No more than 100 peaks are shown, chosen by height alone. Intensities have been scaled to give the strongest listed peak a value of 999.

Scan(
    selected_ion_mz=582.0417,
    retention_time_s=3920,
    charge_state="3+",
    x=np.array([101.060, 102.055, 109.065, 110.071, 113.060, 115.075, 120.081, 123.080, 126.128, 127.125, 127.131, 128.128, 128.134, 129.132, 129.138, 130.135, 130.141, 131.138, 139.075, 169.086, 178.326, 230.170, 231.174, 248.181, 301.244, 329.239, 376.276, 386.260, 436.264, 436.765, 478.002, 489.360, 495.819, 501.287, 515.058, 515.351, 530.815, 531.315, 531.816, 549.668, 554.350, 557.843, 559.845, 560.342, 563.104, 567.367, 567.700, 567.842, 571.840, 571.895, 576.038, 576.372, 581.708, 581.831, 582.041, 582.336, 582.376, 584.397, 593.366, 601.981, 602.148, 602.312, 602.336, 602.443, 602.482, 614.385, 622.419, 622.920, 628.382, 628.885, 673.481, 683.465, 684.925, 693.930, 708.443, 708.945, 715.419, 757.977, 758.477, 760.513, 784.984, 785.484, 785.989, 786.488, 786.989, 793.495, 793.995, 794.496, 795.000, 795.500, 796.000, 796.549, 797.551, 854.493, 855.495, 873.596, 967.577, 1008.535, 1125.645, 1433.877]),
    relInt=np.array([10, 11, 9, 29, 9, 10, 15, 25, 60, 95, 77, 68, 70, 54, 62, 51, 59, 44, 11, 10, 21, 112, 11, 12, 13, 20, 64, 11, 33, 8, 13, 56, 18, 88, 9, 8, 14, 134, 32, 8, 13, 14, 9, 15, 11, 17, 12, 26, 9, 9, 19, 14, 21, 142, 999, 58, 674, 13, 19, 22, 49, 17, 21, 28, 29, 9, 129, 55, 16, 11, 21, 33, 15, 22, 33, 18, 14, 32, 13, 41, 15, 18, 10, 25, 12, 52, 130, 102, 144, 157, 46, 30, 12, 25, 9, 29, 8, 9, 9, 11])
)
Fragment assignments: 376.276 = y1, 489.360 = y2, 602.443 = y3, 673.481 = y4, 760.513 = y5, 873.596 = y6, 515.351 = y7^2, 571.895 = y8^2, 622.419 = y9^2, 708.443 = y11^2, 329.239 = b1, 386.260 = b2, 501.287 = b3, 602.336 = b4, 715.419 = b5, 436.264 = b6^2, 571.840 = b9^2, 628.382 = b10^2, 684.925 = b11^2, 854.493 = b6-NH3, 967.577 = b7-NH3, 1125.645 = b9-NH3, 301.244 = a1, 576.038 = p-H2O^3, 582.041 = p^3, 230.170 = whole tag, 126.128 = reporter, 127.125 = reporter, 127.131 = reporter, 128.128 = reporter, 128.134 = reporter, 129.132 = reporter, 129.138 = reporter, 130.135 = reporter, 130.141 = reporter, 131.138 = reporter, 231.174 = whole tag 13C, 436.765 = b6^2 13C, 576.372 = p-H2O^3 13C, 582.376 = p^3 13C, 622.920 = y9^2 13C, 628.885 = b10^2 13C, 708.945 = y11^2 13C, 855.495 = b6-NH3 13C
Candidates, best first:
1. [TMT6plex]-VGDTLRLSAIIK[TMT6plex]: 99%
PTMs: a TMT 6/10/11-plex tag on the N-terminus and a TMT 6/10/11-plex tag on K12; Monoisotopic mass: 1743.1024 Da; Error: +0.5 ppm; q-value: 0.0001; Protein: Titin (Ttn, A2ASS6); Species: Mus musculus; Order not fixed by the main ion series: none

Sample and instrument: The sample originates from Mus musculus. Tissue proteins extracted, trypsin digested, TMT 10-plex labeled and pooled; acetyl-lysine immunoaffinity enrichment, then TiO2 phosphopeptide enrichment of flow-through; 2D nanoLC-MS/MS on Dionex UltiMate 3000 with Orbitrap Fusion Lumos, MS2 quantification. Cleaved with trypsin. What were the spectra measured on? Orbitrap Fusion Lumos.